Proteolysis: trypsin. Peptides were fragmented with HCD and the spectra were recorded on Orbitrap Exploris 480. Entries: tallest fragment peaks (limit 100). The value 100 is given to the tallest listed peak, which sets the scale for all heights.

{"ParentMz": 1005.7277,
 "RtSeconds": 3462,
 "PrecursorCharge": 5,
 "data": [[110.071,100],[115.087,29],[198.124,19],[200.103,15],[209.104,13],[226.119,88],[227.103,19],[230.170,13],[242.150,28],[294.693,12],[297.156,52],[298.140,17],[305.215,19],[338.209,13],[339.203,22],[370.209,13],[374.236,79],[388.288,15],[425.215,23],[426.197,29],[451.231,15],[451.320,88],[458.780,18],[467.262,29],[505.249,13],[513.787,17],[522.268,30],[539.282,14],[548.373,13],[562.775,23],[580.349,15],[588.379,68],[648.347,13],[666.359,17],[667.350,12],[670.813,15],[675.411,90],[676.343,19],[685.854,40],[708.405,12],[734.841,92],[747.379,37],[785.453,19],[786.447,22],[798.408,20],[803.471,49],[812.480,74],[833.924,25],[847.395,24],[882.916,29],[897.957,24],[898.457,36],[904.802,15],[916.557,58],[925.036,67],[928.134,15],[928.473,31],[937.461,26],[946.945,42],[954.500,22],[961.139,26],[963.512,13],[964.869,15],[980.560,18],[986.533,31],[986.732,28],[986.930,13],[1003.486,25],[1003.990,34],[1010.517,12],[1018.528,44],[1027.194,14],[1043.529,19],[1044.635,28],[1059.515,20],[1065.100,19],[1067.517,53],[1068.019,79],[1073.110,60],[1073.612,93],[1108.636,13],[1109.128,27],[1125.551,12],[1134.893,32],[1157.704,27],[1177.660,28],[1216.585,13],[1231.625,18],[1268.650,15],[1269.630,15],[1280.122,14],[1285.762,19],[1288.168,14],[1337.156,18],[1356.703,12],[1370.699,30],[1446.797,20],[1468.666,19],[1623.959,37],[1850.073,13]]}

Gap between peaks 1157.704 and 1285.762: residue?
Gap 128.058: glutamine (Q), residue mass 128.059.

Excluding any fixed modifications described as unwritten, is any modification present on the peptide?
Yes, modified as follows: a TMTpro tag on the N-terminus, phosphorylation on S1 and a TMTpro tag on K39.

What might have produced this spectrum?
(tmtpro)-S(ph)PVRGQDSEQPQAQLQPEAQLHAPAQPQPQLQLQLQSHK(tmtpro), 99%

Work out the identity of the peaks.
110.071 immonium H, 198.124 internal-QP-CO, 200.103 internal-QA, 209.104 internal-HA, 226.119 internal-QP, 227.103 internal-PE, 242.150 internal-QL, 294.693 y2++, 297.156 internal-PQA, 298.140 internal-PEA, 305.215 tag ion, 338.209 y3++, 339.203 internal-LQP, 370.209 internal-QLQ, 425.215 internal-QPQA, 426.197 internal-QPEA, 451.231 internal-QPQP, 451.320 y1, 458.780 y5++, 467.262 internal-QLQP, 513.787 b7-H3PO4++, 522.268 internal-PAQPQ, 539.282 internal-PEAQL, 562.775 b7++, 580.349 internal-PQLQL, 588.379 y2, 666.359 internal-PQAQLQ, 670.813 b9++, 675.411 y3, 676.343 internal-PEAQLH, 685.854 b10-H3PO4++, 708.405 internal-PQLQLQ, 734.841 b10++, 785.453 y4-H2O, 786.447 y4-NH3, 798.408 b12-H3PO4++, 803.471 y4, 812.480 y11++, 833.924 b13-H3PO4++, 847.395 b12++, 882.916 b13++, 897.957 b14-H3PO4++, 898.457 b14-H3PO4++ iso1, 916.557 y5, 925.036 y13++, 946.945 b14++, 954.500 b15-H3PO4++, 980.560 y14-NH3++, 1003.486 b15++, 1003.990 b15++ iso1, 1018.528 b16-H3PO4++, 1059.515 b26+++, 1067.517 b16++, 1068.019 b16++ iso1, 1073.110 y16++, 1073.612 y16++ iso1, 1108.636 y17++, 1157.704 y7, 1280.122 b20++, 1285.762 y8, 1370.699 b10-H3PO4, 1468.666 b10, 1623.959 y11

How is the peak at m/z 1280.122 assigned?
The signal at m/z 1280.122 is annotated b20++: the first 20 residues (SPVRGQDSEQPQAQLQPEAQ), charge 2+.

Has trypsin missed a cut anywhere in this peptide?
The number of missed sites is 1: after R4.